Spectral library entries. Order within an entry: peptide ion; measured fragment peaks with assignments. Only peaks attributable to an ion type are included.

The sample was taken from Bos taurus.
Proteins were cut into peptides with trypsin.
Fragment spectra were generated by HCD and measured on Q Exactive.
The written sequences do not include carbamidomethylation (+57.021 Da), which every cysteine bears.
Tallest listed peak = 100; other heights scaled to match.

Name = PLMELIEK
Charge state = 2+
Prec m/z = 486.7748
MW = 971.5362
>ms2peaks
147.112 43 y1
183.149 100 a2
211.144 42 b2
258.146 15 y2-H2O
276.155 21 y2
374.174 29 internal LME
389.238 13 y3
502.323 15 y4
584.312 12 b5
762.406 98 y6
875.496 58 y7
Confidence in the match: 0.99

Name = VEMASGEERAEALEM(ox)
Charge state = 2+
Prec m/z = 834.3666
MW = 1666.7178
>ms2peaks
166.053 77 y1
201.123 43 a2
229.118 100 b2
243.133 12 internal LE
277.086 83 y2-H2O
295.095 48 y2
360.157 25 b3
408.181 17 y3
817.387 37 y7-H2O
964.445 16 y8
1150.496 33 y10
1189.508 20 b11
1190.519 21 b11 13C
1237.528 44 y11
1260.543 37 b12
1308.568 31 y12
1373.617 44 b13
1439.587 18 y13
1502.682 31 b14
Confidence in the match: 0.99

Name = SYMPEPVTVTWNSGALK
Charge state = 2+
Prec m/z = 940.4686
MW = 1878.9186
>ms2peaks
147.113 14 y1
159.093 8 immonium W
169.134 13 internal PV-CO
197.128 10 internal PV
199.108 31 internal PE-CO
201.124 6 internal VT
223.107 44 a2
227.102 54 internal PE
242.150 8 internal GAL
251.102 72 b2
298.177 12 internal PVT
358.142 11 internal MPE
382.145 13 b3
423.223 12 internal PEPV
627.844 7 y12-H2O++
636.850 49 y12++
749.893 30 y14++
750.400 34 y14++ 13C
775.407 16 y7
815.419 34 y15++
876.464 44 y8
975.535 16 y9
1076.570 41 y10
1175.636 7 y11
1272.694 100 y12
1498.798 51 y14
Confidence in the match: 0.99

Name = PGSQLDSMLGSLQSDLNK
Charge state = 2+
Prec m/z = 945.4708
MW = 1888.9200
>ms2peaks
147.113 41 y1
155.081 16 b2
242.113 17 b3
261.156 46 y2
352.160 23 b4-H2O
370.173 50 b4
374.238 28 y3
455.257 19 a5
483.256 35 b5
489.266 14 y4
576.301 42 y5
598.282 80 b6
704.361 36 y6
798.348 13 b8-H2O
816.355 31 b8
817.432 22 y7
929.436 41 b9
936.465 91 prec-H2O++
936.955 90 prec-NH3++
961.495 100 y9
1074.582 57 y10
1205.623 25 y11
1292.650 63 y12
1407.678 51 y13
1516.692 13 b15
1520.758 26 y14
Confidence in the match: 0.99